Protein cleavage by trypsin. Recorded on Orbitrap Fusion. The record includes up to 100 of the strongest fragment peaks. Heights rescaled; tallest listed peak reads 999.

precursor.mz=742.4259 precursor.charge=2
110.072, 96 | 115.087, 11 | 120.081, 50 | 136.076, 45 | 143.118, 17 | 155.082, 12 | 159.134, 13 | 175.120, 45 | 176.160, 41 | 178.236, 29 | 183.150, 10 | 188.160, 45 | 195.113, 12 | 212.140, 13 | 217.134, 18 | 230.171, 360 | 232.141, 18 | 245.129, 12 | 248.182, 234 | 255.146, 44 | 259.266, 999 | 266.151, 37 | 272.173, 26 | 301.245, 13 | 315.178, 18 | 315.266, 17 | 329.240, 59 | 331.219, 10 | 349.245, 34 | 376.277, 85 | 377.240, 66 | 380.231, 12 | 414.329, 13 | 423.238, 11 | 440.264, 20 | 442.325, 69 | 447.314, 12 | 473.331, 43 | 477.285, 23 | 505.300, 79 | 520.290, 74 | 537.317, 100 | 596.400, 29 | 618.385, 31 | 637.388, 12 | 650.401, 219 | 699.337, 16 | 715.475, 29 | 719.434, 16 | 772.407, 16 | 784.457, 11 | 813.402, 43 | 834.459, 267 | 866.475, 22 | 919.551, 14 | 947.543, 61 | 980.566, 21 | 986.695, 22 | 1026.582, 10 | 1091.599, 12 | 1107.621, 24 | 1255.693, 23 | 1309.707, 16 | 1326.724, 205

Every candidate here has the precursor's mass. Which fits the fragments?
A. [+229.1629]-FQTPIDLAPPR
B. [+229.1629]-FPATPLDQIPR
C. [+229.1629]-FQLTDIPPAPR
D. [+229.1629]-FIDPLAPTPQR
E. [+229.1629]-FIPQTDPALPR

The answer is C. b and y ions matched to peaks: 6 for A, 4 for B, 13 for C, 4 for D and 4 for E.

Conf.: 99%
What each peak is: 175.120 y_1 | 272.173 y_2 | 440.264 y_4 | 537.317 y_5 | 650.401 y_6 | 866.475 y_8 | 1107.621 y_10 | 377.240 b_1 | 505.300 b_2 | 618.385 b_3 | 719.434 b_4 | 834.459 b_5 | 947.543 b_6 | 255.146 y_2-NH3 | 423.238 y_4-NH3 | 520.290 y_5-NH3 | 1026.582 b_7-H2O | 349.245 a_1 | 919.551 a_6 | 266.151 internal PPA | 120.081 F immonium | 230.171 intact tag